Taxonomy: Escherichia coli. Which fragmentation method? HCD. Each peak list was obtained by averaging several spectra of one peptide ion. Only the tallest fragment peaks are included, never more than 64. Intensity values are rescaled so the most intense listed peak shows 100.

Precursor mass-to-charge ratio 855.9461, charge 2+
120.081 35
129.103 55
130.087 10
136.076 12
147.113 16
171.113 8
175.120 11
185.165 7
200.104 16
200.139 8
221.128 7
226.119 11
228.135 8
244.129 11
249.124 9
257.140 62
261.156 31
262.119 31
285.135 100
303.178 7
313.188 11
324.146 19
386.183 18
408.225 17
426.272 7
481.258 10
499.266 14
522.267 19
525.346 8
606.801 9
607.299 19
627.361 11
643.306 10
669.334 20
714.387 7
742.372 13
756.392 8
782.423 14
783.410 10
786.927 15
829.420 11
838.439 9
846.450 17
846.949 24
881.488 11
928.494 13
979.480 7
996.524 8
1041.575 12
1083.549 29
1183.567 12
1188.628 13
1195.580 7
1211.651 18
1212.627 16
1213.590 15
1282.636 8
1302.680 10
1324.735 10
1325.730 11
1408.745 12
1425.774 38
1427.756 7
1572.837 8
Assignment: HFTLKSDVLFN[Deamidated]FNK
Est. probability: 0.95
Modified residues: deamidation on N11 | Matched intensity: 53% | Bonds covered: 11 of 13 | Protein match: Outer membrane protein A (ompA, P0A910) | Position in protein: 214-227 | Species: Escherichia coli | Order taken from the database: H1-F2, F10-N11
Ion assignments:
120.081 35 [immonium F]
129.103 55 [y1-18]
130.087 10 [y1-17]
136.076 12 [?]
147.113 16 [y1]
171.113 8 [?]
175.120 11 [?]
185.165 7 [?]
200.104 16 [?]
200.139 8 [?]
221.128 7 [internal FT-28]
226.119 11 [?]
228.135 8 [?]
244.129 11 [y2-17]
249.124 9 [internal FT]
257.140 62 [a2]
261.156 31 [y2]
262.119 31 [internal FN]
285.135 100 [b2]
303.178 7 [?]
313.188 11 [?]
324.146 19 [?]
386.183 18 [b3]
408.225 17 [y3]
426.272 7 [?]
481.258 10 [b4-18]
499.266 14 [b4]
522.267 19 [?]
525.346 8 [?]
606.801 9 [?]
607.299 19 [?]
627.361 11 [b5]
643.306 10 [?]
669.334 20 [?]
714.387 7 [b6]
742.372 13 [?]
756.392 8 [?]
782.423 14 [?]
783.410 10 [y6]
786.927 15 [?]
829.420 11 [b7]
838.439 9 [?]
846.450 17 [?]
846.949 24 [prec-18^2]
881.488 11 [?]
928.494 13 [b8]
979.480 7 [y8-18]
996.524 8 [?]
1041.575 12 [b9]
1083.549 29 [?]
1183.567 12 [?]
1188.628 13 [?]
1195.580 7 [?]
1211.651 18 [?]
1212.627 16 [y10]
1213.590 15 [?]
1282.636 8 [?]
1302.680 10 [?]
1324.735 10 [?]
1325.730 11 [?]
1408.745 12 [y12-18]
1425.774 38 [?]
1427.756 7 [?]
1572.837 8 [?]